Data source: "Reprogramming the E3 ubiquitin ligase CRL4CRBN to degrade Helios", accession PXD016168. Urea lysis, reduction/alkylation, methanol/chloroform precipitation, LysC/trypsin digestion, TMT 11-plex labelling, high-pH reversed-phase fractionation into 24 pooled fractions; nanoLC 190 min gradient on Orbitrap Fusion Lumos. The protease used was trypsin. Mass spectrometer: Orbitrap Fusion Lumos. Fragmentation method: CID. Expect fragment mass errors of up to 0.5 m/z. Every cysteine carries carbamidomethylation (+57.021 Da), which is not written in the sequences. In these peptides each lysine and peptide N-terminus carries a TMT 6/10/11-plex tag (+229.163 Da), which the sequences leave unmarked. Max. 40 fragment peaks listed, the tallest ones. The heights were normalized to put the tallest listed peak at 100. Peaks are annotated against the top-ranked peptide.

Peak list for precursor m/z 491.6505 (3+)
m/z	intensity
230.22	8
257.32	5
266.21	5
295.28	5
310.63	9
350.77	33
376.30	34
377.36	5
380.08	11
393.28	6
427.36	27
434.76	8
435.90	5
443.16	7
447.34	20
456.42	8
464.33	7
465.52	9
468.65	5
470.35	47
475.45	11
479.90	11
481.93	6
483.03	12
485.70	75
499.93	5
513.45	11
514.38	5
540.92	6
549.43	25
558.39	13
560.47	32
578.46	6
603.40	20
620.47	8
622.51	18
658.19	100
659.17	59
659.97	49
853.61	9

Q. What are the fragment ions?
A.
y1: 376.30
y2: 447.34
y3: 560.47
y6: 853.61
y6^2: 427.36
b1: 393.28
b2: 464.33
b3: 620.47
b3^2: 310.63
b8^2: 549.43
b3-NH3: 603.40
precursor-H2O^3: 485.70
y1 13C: 377.36

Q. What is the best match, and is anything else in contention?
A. YARPPVLAK
Confidence: high, 99%